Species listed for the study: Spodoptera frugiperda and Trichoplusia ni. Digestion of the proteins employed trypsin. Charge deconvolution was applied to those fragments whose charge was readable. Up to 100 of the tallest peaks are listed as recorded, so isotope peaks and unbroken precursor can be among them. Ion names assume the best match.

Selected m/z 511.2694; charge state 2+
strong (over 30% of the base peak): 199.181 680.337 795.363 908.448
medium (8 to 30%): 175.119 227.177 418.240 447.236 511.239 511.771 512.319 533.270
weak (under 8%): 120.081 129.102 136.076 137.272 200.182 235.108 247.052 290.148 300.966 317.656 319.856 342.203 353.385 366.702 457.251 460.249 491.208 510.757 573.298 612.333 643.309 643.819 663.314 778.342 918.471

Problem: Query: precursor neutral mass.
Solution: Mass (neutral) 1020.524 Da, computed as (m/z − 1.00728) × 2.

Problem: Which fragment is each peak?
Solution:
ion	m/z
F immonium	120.081
y1	175.119
a2	199.181
a2 isotope	200.182
b2	227.177
y2	290.148
b3	342.203
b6^2	366.702
y3	418.240
y4	533.270
y5-NH3	663.314
y5	680.337
y6-NH3	778.342
y6	795.363
y7	908.448

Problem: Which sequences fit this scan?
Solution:
#1 LLDFDKDR (0.99)

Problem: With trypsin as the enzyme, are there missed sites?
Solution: 1 missed, following K6.

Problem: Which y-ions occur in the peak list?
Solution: y1, y2, y3, y4, y5, y6 and y7.

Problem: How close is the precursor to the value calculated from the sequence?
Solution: The calculated m/z equals 511.2693; accordingly, the error equals +0.2 ppm.